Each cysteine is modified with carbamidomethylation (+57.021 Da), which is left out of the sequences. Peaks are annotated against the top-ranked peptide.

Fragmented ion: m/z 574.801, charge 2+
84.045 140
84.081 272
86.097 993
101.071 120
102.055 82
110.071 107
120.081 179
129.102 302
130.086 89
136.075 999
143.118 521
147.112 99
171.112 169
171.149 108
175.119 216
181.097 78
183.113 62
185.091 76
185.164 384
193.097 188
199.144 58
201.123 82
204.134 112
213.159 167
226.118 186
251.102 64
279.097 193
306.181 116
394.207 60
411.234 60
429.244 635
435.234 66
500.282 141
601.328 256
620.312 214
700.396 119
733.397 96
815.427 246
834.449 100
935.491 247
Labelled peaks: 84.045: Q-NH3 immonium; 84.081: K-NH3 immonium; 86.097: L/I immonium; 101.071: Q immonium; 129.102: y1-H2O; 130.086: y1-NH3; 136.075: Y immonium; 143.118: a2; 147.112: y1; 171.112: b2; 183.113: int. VT-H2O; 201.123: int. VT; 204.134: y2; 226.118: int. PQ; 251.102: int. YD-CO; 279.097: int. YD; 306.181: a3; 411.234: y4-H2O; 429.244: y4; 500.282: y5; 601.328: y6; 700.396: y7; 815.427: y8
Candidates, best first:
#1 GLYDVTAPQGK, probability 0.99
Molecular formula: C51H81N13O17; Bonds covered: 8 of 10; Taxon: Phaeodactylum tricornutum; Measured neutral mass: 1147.587 Da; Stretches of unproven order: G1-L2, P8-Q9

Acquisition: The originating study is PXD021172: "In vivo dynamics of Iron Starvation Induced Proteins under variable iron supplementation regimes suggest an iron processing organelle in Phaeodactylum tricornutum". Sample from Phaeodactylum tricornutum. Recorded for this sample: material: cells. The proteins underwent trypsin digestion. The peptides were measured on Q Exactive Plus.